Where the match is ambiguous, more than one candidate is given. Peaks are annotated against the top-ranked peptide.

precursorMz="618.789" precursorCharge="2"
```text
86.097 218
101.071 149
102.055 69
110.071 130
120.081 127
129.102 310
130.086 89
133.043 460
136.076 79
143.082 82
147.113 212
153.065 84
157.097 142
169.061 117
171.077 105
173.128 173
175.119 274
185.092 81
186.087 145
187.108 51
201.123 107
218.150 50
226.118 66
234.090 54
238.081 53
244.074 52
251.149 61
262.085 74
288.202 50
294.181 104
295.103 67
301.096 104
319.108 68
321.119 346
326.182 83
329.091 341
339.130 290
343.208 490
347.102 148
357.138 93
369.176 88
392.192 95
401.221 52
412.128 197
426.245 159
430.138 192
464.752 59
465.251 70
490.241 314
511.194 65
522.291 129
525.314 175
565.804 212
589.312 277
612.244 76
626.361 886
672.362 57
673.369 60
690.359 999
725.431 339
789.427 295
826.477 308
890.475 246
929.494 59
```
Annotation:
- y1 +R, 175.119
- y3 +PA, 343.208
- y4 +M(ox), 490.241
- y5 +V, 589.312
- y6 +T, 690.359
- y7 +V, 789.427
- y8 +T, 890.475
- b3 +EGC(cam), 347.102
- y3-NH3, 326.182
- y4-CH4SO, 426.245
- y5-CH4SO, 525.314
- y6-CH4SO, 626.361
- y7-CH4SO, 725.431
- y8-CH4SO, 826.477
- b2-H2O, 169.061
- b3-H2O, 329.091
- b4-H2O, 430.138
- a1, 102.055
- a3, 319.108
- imm. C(cam), 133.043
Candidate: EGC(cam)TVTVM(ox)PAR [secure, 99%]
Cleavages seen: 7 of 10
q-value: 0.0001
Observed mass: 1235.563 Da

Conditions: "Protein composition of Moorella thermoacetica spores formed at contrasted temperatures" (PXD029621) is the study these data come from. organism=Moorella thermoacetica ATCC 39073. Sample details: strain: ATCC 39073; material: spores; treatment: sporulation at 55 °C; medium: meat liver agar; extract: total spore protein extract. Digest: trypsin. Run on Exactive Plus, fragmented with HCD.